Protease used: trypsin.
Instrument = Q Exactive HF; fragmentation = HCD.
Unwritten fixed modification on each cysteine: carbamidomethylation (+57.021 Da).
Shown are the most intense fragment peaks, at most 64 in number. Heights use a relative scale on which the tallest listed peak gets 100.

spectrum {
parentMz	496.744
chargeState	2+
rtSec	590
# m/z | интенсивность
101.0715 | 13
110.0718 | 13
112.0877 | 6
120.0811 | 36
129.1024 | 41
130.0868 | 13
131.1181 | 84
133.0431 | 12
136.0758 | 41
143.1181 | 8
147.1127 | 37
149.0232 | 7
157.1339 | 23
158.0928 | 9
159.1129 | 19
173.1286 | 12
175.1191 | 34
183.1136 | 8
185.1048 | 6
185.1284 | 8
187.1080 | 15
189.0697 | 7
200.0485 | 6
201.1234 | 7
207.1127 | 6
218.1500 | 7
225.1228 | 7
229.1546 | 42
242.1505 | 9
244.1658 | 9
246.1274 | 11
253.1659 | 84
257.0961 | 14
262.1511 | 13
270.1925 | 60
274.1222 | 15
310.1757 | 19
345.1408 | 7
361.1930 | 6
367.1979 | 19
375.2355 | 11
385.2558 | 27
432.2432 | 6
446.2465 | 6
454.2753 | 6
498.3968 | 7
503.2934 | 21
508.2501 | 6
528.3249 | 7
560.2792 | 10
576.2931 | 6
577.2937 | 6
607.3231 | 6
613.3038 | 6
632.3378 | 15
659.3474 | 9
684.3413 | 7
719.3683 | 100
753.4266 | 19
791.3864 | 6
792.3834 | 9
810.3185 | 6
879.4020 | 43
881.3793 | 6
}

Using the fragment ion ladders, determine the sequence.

Precursor: m/z 496.744; charge: 2+; neutral mass: 991.473 Da.

Reading from the C-terminal end, the y series starts at water plus a proton (19.018):
y1 175.1191: +156.1013 = R
y2 262.1511: +87.0320 = S
y3 375.2355: +113.0844 = L/I
y4 503.2934: +128.0579 = Q
y5 632.3378: +129.0444 = E
y6 719.3683: +87.0305 = S
y7 879.4020: +160.0337 = C(+57.02)
MH+ minus the last y ion: 113.08 = L/I

LCSEQLSR is the matched peptide, and its calculated mass is 991.476 Da. The masses do not tell L from I, so that choice is not read from the ladders.

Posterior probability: 0.99
Peaks accounted for: [(719.3683, "y6"), (879.4020, "y7"), (175.1191, "y1"), (503.2934, "y4"), (632.3378, "y5"), (274.1222, "b2"), (262.1511, "y2"), (101.0715, "Q immonium"), (133.0431, "C(cam) immonium"), (375.2355, "y3"), (246.1274, "a2"), (158.0928, "y1-NH3"), (345.1408, "int(SEQ)"), (112.0877, "R-NH3 immonium")]